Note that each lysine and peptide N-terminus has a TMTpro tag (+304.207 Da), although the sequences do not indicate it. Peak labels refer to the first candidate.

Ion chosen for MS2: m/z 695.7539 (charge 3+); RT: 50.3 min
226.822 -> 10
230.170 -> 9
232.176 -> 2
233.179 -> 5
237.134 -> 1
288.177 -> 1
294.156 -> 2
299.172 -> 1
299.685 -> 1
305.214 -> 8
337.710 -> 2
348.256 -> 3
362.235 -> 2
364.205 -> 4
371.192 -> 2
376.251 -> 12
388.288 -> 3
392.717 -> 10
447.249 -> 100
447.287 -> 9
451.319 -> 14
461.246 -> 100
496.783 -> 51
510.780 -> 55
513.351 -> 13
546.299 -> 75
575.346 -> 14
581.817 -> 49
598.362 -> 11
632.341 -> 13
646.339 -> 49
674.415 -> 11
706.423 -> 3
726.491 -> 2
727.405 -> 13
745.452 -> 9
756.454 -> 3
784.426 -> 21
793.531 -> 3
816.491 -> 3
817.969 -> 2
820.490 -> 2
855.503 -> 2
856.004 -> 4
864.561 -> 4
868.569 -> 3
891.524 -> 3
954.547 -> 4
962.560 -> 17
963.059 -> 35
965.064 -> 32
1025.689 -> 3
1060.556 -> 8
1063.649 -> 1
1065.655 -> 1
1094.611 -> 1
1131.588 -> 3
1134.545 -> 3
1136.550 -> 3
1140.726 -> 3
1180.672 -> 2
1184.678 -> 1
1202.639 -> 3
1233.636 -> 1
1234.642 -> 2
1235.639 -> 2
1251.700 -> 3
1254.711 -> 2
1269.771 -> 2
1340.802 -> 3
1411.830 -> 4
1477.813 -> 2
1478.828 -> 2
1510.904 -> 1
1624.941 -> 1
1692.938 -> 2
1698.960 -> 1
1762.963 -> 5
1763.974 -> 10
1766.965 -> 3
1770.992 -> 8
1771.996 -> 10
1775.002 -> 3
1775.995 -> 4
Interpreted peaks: whole tag = 305.21; a1 = 348.26; b1 = 376.25; b2 = 447.29; y1 = 451.32; y4^2 = 513.35; b3 = 575.35; b4 = 674.42; y8^2 = 706.42; b5 = 745.45; b6 = 816.49; b11^2 = 817.97; y11^2 = 855.50; y11^2 isotope = 856.00; y4 = 1025.69; b8 = 1060.56; b9 = 1131.59; y5 = 1140.73; b10 = 1202.64; y6 = 1269.77; y7 = 1340.80; y8 = 1411.83; y9 = 1510.90
First choice: AAQVAAEDAAKK (0.90)
Chemical formula: C73[13C]21H160N18[15N]6O27 | Calculated mass: 2084.2411 Da | Intensity explained: 15% | Bonds covered: 11 of 11 | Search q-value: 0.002 | From protein: Small ribosomal subunit protein uS11 (rpsK, Q6MJ34) | Cleavage: one end was not made by the enzyme

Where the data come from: For digestion, trypsin was used. MS instrument: Orbitrap Fusion Lumos.